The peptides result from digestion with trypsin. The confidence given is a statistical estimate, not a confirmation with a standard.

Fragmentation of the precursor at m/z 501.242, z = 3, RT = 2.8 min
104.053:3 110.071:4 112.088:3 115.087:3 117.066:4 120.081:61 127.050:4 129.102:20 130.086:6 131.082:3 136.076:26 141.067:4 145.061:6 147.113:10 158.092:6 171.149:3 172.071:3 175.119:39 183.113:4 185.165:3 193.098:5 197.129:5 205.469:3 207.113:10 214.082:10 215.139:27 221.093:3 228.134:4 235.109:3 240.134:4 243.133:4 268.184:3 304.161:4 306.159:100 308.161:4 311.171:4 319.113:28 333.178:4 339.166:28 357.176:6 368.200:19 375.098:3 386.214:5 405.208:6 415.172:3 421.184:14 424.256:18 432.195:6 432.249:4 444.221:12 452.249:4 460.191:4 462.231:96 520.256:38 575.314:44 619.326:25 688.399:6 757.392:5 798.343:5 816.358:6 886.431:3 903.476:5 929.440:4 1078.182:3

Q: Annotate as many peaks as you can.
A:
ion	m/z
y1 +R	175.12
y2 +M	306.16
y3 +D	421.18
y4 +V	520.26
y5 +V	619.33
y8 +GNL	903.48
y8(2+)	452.25
b2 +GS	145.06
y1-NH3	158.09
b2-H2O	127.05
b3-H2O	214.08
a2	117.07
internal GN	172.07
internal GY-CO	193.10
internal SF-CO	207.11
internal GY	221.09
internal NL	228.13
internal SF	235.11
immonium M	104.05
immonium R-NH3	112.09
immonium F	120.08
immonium Y	136.08

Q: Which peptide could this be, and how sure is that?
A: GSSFGYGNLVVDMR (prob. 0.99)

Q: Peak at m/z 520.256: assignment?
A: The ion observed at m/z 520.256 is y4. It represents the last 4 residues (VDMR), charge 1+.